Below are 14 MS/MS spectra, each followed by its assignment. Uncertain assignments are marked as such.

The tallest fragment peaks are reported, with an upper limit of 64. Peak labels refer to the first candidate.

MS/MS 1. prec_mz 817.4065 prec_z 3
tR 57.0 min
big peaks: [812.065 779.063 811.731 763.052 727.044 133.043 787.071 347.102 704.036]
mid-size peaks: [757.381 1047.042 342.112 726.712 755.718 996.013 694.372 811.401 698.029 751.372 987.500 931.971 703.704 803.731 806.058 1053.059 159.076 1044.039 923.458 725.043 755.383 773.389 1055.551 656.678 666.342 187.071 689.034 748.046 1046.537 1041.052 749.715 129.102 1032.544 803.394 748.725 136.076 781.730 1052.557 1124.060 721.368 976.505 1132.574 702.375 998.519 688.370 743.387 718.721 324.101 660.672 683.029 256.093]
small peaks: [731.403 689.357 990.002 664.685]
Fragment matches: 342.112: y2 +C(cam)Y, 666.342: y9²⁺, 931.971: y14²⁺, 996.013: y15²⁺ +K, 1052.557: y16²⁺ +L, 1132.574: y17²⁺ +C(cam), 755.383: y17³⁺, 779.063: y18³⁺ +A, 187.071: b2 +DA, 347.102: b3 +C(cam), 998.519: b16²⁺, 324.101: y2-H2O, 923.458: y14-NH3²⁺, 987.500: y15-NH3²⁺, 1044.039: y16-NH3²⁺, 1124.060: y17-NH3²⁺, 990.002: b16-NH3²⁺, 1046.537: b17-NH3²⁺, 159.076: a2, 811.401: prec-H2O³⁺, 811.731: prec-NH3³⁺, 133.043: Imm-C(cam), 136.076: Imm-Y, 755.718: y17³⁺ isotope, 812.065: prec-NH3³⁺ isotope, 1047.042: b17-NH3²⁺ isotope, 1053.059: y16²⁺ isotope
Hits: {"DAC(cam)LKGNFRGRRYKC(cam)LIC(cam)Y": "probable"}
Mods: carbamidomethylation on C3, carbamidomethylation on C15 and carbamidomethylation on C18
Precursor mass error: +1.9 ppm
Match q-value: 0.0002

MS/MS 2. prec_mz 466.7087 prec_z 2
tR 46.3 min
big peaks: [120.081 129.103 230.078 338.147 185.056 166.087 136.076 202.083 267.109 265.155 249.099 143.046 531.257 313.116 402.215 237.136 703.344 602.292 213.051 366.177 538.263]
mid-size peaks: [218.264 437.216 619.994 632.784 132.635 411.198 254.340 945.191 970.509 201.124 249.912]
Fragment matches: 166.087: y1 +F, 265.155: y2 +V, 402.215: y3 +H, 531.257: y4 +E, 602.292: y5 +A, 703.344: y6 +T, 230.078: b2 +DN, 213.051: b2-NH3, 313.116: b3-H2O, 202.083: a2, 237.136: internal HV, 249.099: internal EH-H2O, 267.109: internal EH, 338.147: internal AEH, 366.177: internal EHV, 437.216: internal AEHV, 120.081: Imm-F
Hits: {"DNTAEHVF": "secure"}
Mods: none
Precursor mass error: -0.8 ppm
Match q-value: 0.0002

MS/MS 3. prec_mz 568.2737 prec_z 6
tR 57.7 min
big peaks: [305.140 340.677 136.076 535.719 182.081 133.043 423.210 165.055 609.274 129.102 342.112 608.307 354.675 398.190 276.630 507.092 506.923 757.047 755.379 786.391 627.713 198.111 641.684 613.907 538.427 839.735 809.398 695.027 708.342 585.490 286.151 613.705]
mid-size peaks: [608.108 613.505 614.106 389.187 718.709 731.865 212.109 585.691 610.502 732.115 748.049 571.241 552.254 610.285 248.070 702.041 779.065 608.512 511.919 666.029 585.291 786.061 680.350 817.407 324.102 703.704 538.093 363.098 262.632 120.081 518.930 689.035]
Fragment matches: 182.081: y1 +Y, 342.112: y2 +C(cam), 702.041: y16³⁺, 755.379: y17³⁺ +C(cam), 779.065: y18³⁺ +A, 817.407: y19³⁺ +D, 286.151: b2 +(ac)-SR, 423.210: b3 +H, 212.109: b3²⁺, 552.254: b4 +E, 276.630: b4²⁺, 609.274: b5 +G, 305.140: b5²⁺, 708.342: b6 +V, 354.675: b6²⁺, 398.190: b7²⁺ +S, 535.719: b9²⁺ +C(cam)D, 571.241: b10²⁺ +A, 324.102: y2-H2O, 389.187: b7-H2O²⁺, 680.350: a6, 248.070: internal SC(cam), 363.098: internal SC(cam)D, 120.081: Imm-F, 133.043: Imm-C(cam), 136.076: Imm-Y
Hits: {"(ac)-SRHEGVSC(cam)DAC(cam)LKGNFRGRRYKC(cam)LIC(cam)Y": "probable"}
Mods: acetylation on the N-terminus, carbamidomethylation on C8, carbamidomethylation on C11, carbamidomethylation on C23 and carbamidomethylation on C26
Precursor mass error: +2.3 ppm
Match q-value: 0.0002

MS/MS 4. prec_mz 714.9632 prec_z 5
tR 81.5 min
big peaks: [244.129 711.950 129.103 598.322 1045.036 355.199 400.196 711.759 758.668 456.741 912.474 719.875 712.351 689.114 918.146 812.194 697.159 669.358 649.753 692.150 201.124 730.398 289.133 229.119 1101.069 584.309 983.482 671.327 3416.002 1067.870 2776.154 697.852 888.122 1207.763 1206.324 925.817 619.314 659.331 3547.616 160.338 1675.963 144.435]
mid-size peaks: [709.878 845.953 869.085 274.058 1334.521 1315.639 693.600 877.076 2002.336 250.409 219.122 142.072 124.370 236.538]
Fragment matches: 244.129: y2 +PQ, 598.322: y5 +PEK, 669.358: y6 +A, 983.482: y9 +NEA, 671.327: b5, 400.196: b6²⁺ +Q, 912.474: b7 +L, 456.741: b7²⁺, 1101.069: b18²⁺, 355.199: y3-NH3
Hits: {"DRVYHQLMGHRPQLENLLC(cam)KVNEAAPEKPQ": "probable"}
Mods: carbamidomethylation on C19
Precursor mass error: -5.2 ppm
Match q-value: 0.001

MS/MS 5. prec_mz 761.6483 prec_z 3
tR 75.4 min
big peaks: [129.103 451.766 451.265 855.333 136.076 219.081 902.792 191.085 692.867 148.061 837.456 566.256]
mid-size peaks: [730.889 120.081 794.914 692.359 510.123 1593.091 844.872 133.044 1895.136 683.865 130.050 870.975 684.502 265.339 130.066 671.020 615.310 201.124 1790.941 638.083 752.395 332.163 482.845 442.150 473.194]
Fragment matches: 148.061: y1 +E, 332.163: y5²⁺, 566.256: b5, 855.333: b7 +C(cam)E, 130.050: y1-H2O, 133.044: Imm-C(cam), 136.076: Imm-Y
Hits: {"DDHVVC(cam)EYC(cam)EAEIKNWSE": "uncertain"}

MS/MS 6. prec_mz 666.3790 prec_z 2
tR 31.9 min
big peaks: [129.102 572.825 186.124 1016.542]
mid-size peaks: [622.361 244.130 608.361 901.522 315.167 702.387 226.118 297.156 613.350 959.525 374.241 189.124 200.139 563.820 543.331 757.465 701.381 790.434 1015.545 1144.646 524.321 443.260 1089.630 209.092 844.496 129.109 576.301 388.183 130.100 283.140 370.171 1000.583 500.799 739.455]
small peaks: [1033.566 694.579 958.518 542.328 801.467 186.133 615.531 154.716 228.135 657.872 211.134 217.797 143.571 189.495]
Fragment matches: 189.124: y2 +VA, 374.241: y4 +GK, 576.301: y6 +SD, 790.434: y8 +TI, 244.130: b2 +DK, 315.167: b3 +A, 443.260: b4 +K, 542.328: b5 +V, 958.518: b9, 1015.545: b10 +G, 226.118: b2-H2O, 297.156: b3-H2O, 524.321: b5-H2O, 613.350: b12-NH3²⁺, 657.872: prec-NH3²⁺, 388.183: internal SDGK
Hits: {"DKAKVTISDGKVA": "secure"}
Mods: none
Precursor mass error: -1.6 ppm
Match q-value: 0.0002

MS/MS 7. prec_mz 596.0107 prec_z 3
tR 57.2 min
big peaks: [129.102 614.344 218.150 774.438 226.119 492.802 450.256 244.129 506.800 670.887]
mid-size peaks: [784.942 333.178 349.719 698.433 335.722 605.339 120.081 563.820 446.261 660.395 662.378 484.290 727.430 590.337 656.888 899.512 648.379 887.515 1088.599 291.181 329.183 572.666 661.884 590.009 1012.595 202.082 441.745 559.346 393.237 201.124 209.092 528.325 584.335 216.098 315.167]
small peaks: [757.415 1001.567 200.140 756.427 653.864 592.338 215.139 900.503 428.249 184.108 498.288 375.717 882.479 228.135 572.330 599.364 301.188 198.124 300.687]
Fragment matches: 218.150: y2 +KA, 333.178: y3 +D, 446.261: y4 +L, 559.346: y5 +L, 660.395: y6 +T, 774.438: y7 +N, 887.515: y8 +I, 1001.567: y9 +N, 1088.599: y10 +S, 528.325: b4, 599.364: b5 +A, 698.433: b6 +V, 349.719: b6²⁺, 393.237: b7²⁺ +S, 899.512: b8 +N, 450.256: b8²⁺, 1012.595: b9 +I, 506.800: b9²⁺, 563.820: b10²⁺ +N, 614.344: b11²⁺ +T, 670.887: b12²⁺ +L, 727.430: b13²⁺ +L, 784.942: b14²⁺ +D, 200.140: y2-H2O, 201.124: y2-NH3, 315.167: y3-H2O, 428.249: y4-H2O, 756.427: y7-H2O, 757.415: y7-NH3, 291.181: b5-H2O²⁺, 882.479: b8-NH3, 441.745: b8-NH3²⁺, 498.288: b9-NH3²⁺, 605.339: b11-H2O²⁺, 661.884: b12-H2O²⁺, 662.378: b12-NH3²⁺, 590.009: prec-H2O³⁺, 590.337: prec-NH3³⁺, 202.082: internal SN, 215.139: internal TL, 216.098: internal NT, 228.135: internal NI, 244.129: internal DK, 329.183: internal INT
Hits: {"DRKKAVSNINTLLDKA": "secure"}
Mods: none
Precursor mass error: -0.3 ppm
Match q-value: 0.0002

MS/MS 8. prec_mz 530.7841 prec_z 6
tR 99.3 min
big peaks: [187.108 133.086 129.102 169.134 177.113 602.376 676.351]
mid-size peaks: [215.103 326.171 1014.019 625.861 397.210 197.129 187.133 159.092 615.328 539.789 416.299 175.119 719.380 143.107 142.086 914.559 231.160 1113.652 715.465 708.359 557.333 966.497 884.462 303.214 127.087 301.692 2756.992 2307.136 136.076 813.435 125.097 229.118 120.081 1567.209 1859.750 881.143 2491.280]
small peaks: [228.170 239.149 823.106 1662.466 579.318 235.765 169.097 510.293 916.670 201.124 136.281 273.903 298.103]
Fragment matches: 175.119: y1 +R, 303.214: y2 +K, 416.299: y3 +L, 602.376: y4 +W, 301.692: y4²⁺, 715.465: y5 +L, 914.559: y7 +AQ, 1113.652: y9 +AQ, 557.333: y9²⁺, 1014.019: y16²⁺, 676.351: y16³⁺, 215.103: b2 +DV, 625.861: b12²⁺, 187.108: a2, 326.171: internal PVE, 397.210: internal PVEA, 510.293: internal PVEAL, 136.076: Imm-Y, 159.092: Imm-W
Hits: {"DVPVEALTTVKPYC(cam)NEIHAQAQLWLKR": "probable"}
Mods: carbamidomethylation on C14
Precursor mass error: +0.4 ppm
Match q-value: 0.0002

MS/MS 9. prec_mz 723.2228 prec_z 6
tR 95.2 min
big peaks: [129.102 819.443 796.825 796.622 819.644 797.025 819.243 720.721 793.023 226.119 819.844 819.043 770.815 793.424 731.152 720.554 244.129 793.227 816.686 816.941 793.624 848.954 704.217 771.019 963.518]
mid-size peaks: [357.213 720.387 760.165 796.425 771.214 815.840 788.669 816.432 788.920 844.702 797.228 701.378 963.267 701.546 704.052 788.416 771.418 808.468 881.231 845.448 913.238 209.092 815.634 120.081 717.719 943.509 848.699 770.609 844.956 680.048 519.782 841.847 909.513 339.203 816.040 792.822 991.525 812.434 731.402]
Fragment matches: 808.468: y6, 909.513: y7 +T, 519.782: y8²⁺ +E, 680.048: y17³⁺, 704.052: y35⁶⁺, 244.129: b2 +DK, 357.213: b3 +I, 943.509: b8, 226.119: b2-H2O, 339.203: b3-H2O, 720.387: prec-NH3⁶⁺, 704.217: y35⁶⁺ isotope, 720.554: prec-NH3⁶⁺ isotope, 720.721: prec-NH3⁶⁺ 2nd isotope
Hits: {"DKIESLEKQLDDKQNLNRELRSSISKIDETTQRYKL": "uncertain"}

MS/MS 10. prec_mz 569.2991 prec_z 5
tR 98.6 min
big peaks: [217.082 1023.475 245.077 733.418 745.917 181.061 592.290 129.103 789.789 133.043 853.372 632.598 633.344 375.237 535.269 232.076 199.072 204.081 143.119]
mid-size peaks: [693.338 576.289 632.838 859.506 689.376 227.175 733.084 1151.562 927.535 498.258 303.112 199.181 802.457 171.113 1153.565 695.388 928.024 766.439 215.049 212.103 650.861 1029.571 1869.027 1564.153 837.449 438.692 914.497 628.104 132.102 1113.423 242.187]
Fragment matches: 132.102: y1 +L, 375.237: y3 +SR, 535.269: y4 +C(cam), 592.290: y5 +G, 693.338: y6 +T, 853.372: y7 +C(cam), 1023.475: y9 +GL, 1151.562: y10 +K, 576.289: y10²⁺, 632.838: y11²⁺ +I, 689.376: y12²⁺ +L, 745.917: y13²⁺ +L, 802.457: y14²⁺ +I, 927.535: y16²⁺ +HL, 733.084: y19³⁺ +SQK, 789.789: y21³⁺ +AV, 245.077: b2 +DE, 217.082: a2, 143.119: internal AV-CO, 171.113: internal AV, 199.181: internal LI-CO, 204.081: internal AC(cam)-CO, 227.175: internal LI, 232.076: internal AC(cam), 242.187: internal IK, 303.112: internal AC(cam)A, 133.043: Imm-C(cam), 633.344: y11²⁺ isotope, 733.418: y19³⁺ isotope
Hits: {"DEAC(cam)AVSQKHLILLIKGLC(cam)TGC(cam)SRL": "secure"}
Mods: carbamidomethylation on C4, carbamidomethylation on C19 and carbamidomethylation on C22
Precursor mass error: -2.5 ppm
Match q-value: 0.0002

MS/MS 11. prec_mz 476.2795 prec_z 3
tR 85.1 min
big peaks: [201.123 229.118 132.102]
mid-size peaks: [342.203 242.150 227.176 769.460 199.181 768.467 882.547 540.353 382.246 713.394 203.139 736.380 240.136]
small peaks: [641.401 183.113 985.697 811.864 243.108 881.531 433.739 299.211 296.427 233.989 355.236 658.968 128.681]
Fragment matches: 132.102: y1 +L, 203.139: y2 +A, 229.118: b2 +DL, 342.203: b3 +I, 768.467: b7, 201.123: a2, 199.181: internal LI-CO, 227.176: internal LI, 242.150: internal LQ, 243.108: internal QN, 299.211: internal KGI, 355.236: internal ILQ
Hits: {"DLILQKGITQNAL": "secure"}
Mods: none
Precursor mass error: -1.7 ppm
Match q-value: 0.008

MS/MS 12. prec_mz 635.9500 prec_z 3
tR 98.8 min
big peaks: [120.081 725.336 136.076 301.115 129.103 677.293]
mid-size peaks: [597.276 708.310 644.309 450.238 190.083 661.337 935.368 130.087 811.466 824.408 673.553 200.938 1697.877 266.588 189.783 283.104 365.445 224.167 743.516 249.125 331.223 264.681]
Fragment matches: 450.238: y4, 597.276: y5 +M(ox), 725.336: y6 +Q, 824.408: y7 +V, 301.115: b3 +DGQ, 677.293: b6 +VNY, 935.368: b8 +EE, 129.103: y1-H2O, 130.087: y1-NH3, 661.337: y6-CH4SO, 708.310: y6-NH3, 283.104: b3-H2O, 120.081: Imm-F, 136.076: Imm-Y
Hits: {"DGQVNYEEFVQM(ox)MTAK": "favoured", "DGQVNYEEFVQMM(ox)TAK": "outside chance"}
Positional isomers that this scan does not fully resolve.

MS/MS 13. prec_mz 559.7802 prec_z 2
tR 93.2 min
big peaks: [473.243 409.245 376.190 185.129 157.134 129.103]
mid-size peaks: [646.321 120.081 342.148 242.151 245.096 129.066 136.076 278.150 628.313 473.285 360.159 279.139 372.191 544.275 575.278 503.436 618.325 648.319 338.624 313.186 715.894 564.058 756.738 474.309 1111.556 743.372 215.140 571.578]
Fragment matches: 575.278: y5, 646.321: y6 +A, 743.372: y7 +P, 372.191: y7²⁺, 376.190: b3 +DIF, 473.243: b4 +P, 544.275: b5 +A, 279.139: y5-H2O²⁺, 628.313: y6-H2O, 120.081: Imm-F
Hits: {"DIFPAKQENG": "uncertain"}

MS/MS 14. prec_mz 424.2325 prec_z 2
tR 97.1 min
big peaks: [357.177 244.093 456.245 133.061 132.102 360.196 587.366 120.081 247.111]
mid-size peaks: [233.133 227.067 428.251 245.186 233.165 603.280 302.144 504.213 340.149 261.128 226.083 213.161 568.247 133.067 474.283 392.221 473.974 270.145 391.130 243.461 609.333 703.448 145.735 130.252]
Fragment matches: 132.102: y1 +L, 245.186: y2 +L, 392.221: y3 +M(ox), 244.093: b2 +DQ, 357.177: b3 +L, 456.245: b4 +V, 603.280: b5 +M(ox), 226.083: b2-H2O, 227.067: b2-NH3, 340.149: b3-NH3, 428.251: a4, 213.161: internal LV, 233.133: internal M(ox)L-CO, 247.111: internal VM(ox), 261.128: internal M(ox)L, 360.196: internal LVM(ox)
Hits: {"DQLVM(ox)LL": "probable"}
Mods: oxidation on M5
Precursor mass error: -1.9 ppm
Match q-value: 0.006

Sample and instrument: Enzyme: Asp-N. Fragmentation was carried out by HCD, with Orbitrap Exploris 480 as the instrument.